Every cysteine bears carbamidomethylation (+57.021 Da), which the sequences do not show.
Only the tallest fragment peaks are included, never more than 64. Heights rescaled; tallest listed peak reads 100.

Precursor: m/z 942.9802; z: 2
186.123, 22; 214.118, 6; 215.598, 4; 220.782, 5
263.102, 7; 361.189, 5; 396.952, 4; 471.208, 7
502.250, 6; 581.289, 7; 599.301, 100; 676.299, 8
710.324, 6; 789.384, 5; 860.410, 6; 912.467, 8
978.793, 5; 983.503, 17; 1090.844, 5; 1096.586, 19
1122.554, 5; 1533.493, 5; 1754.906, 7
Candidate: NVFDEAILAALEPPEEK, probability 0.99
Formula: C85H133N19O29; Monoisotopic mass: 1883.9517 Da; Error: -3.1 ppm; Bond coverage: 8 of 16; From protein: Cdc42hs complexed with A peptide derived from P-21 activated kinase (TRIADDRAFT_50431, B3S037); Order not fixed by the main ion series: N1-V2, D4-A6, A10-E12, P14-K17
Marked peaks:
186.123, 22 <a2>; 214.118, 6 <b2>; 215.598, 4 <unknown>; 220.782, 5 <unknown>
263.102, 7 <internal FD>; 361.189, 5 <b3>; 396.952, 4 <unknown>; 471.208, 7 <unknown>
502.250, 6 <y4>; 581.289, 7 <y5-H2O>; 599.301, 100 <y5>; 676.299, 8 <b6>
710.324, 6 <y6-H2O>; 789.384, 5 <b7>; 860.410, 6 <unknown>; 912.467, 8 <y8>
978.793, 5 <unknown>; 983.503, 17 <y9>; 1090.844, 5 <unknown>; 1096.586, 19 <y10>
1122.554, 5 <unknown>; 1533.493, 5 <unknown>; 1754.906, 7 <unknown>

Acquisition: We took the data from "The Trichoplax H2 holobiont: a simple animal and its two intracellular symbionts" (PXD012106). The sample is from Trichoplax sp. H2. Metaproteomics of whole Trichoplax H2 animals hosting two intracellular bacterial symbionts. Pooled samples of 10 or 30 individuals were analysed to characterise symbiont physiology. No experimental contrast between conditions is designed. Sample conditions: material: whole animals. Proteolytic enzyme: trypsin. The peptide ions were fragmented by HCD; the mass spectrometer was Q Exactive.